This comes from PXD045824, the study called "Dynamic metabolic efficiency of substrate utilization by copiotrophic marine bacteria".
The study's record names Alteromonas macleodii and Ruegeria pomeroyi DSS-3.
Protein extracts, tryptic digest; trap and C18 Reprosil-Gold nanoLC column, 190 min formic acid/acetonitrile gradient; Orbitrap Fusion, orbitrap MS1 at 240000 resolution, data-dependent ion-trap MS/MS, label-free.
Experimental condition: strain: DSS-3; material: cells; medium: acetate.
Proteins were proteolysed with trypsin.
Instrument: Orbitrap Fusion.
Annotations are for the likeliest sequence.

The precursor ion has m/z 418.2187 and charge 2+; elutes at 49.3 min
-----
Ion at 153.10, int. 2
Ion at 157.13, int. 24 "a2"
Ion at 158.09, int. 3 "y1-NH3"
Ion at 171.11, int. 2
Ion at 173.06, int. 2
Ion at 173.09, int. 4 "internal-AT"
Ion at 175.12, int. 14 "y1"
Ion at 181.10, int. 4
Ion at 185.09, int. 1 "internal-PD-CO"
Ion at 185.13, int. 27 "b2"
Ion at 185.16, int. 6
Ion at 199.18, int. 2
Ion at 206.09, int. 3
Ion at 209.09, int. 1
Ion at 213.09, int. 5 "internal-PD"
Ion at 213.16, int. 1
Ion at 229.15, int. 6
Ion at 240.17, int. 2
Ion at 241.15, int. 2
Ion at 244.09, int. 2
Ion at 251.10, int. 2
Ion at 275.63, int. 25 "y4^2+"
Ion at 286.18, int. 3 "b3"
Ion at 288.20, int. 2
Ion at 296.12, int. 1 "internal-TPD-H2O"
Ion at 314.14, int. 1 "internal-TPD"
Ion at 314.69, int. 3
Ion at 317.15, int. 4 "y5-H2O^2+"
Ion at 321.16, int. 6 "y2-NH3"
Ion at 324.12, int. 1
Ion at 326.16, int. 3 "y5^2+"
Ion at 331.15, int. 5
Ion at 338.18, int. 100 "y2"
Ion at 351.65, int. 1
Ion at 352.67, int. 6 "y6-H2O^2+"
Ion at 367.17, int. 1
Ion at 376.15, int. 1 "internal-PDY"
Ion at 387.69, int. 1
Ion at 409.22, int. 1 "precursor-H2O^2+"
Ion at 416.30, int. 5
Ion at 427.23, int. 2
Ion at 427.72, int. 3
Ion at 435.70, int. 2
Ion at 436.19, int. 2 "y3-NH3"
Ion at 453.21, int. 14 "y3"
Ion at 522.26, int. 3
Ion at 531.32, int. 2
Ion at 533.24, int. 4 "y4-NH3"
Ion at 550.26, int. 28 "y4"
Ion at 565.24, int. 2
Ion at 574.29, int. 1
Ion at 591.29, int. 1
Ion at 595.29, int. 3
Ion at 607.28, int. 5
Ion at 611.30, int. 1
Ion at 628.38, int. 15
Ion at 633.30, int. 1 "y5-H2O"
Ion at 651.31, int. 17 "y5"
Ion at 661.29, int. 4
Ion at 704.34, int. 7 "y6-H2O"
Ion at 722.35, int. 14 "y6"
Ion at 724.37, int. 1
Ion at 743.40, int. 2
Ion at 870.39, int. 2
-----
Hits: {"LATPDYR": "99%"}
Precursor mass error: -0.9 ppm; Intensity explained: 75%; Measured neutral mass: 834.423 Da